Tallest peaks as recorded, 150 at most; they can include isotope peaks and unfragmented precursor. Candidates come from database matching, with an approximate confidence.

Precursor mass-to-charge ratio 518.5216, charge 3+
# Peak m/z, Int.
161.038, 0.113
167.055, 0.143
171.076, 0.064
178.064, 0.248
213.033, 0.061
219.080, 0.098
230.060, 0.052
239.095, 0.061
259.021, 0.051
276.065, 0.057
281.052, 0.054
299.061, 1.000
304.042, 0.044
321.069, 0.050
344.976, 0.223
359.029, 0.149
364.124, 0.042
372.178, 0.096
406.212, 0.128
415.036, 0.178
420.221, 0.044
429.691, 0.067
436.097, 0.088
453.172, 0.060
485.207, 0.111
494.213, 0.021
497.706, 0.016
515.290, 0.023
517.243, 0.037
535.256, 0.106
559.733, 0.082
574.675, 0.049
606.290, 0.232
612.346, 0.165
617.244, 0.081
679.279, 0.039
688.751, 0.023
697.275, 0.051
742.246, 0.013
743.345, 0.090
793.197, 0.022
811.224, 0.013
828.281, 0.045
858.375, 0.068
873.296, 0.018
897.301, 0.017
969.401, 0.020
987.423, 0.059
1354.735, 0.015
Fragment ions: 406.212 = y3; 535.256 = y4; 606.290 = y5; 743.345 = y6; 372.178 = y6²⁺; 858.375 = y7; 429.691 = y7²⁺; 987.423 = y8; 494.213 = y8²⁺; 559.733 = y9²⁺; 617.244 = y10²⁺; 321.069 = b2; 436.097 = b3; 574.675 = b9²⁺; 517.243 = y4-H2O; 969.401 = y8-H2O; 485.207 = y8-H2O²⁺; 688.751 = y11-NH3²⁺; 793.197 = b6-H2O; 453.172 = internal EDHA
Putative peptide: C(+57.02)C(+57.02)DMEDHAEC(+57.02)VK
Reliability: almost certain
PTMs: carbamidomethylation on C1, carbamidomethylation on C2 and carbamidomethylation on C10; Calculated mass: 1552.5415 Da; Precursor mass error: +1.0 ppm; Matched intensity: 33%; Bonds covered: 8 of 11; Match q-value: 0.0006; Residues whose order the peaks leave open: C10-K12

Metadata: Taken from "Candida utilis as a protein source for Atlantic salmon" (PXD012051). The sample derives from Salmo salar. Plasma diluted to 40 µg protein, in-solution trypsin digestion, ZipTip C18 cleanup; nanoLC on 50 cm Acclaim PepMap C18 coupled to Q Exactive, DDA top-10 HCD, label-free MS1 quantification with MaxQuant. Recorded for this sample: material: blood plasma. Cleavage enzyme: trypsin. Instrument for these spectra: Q Exactive.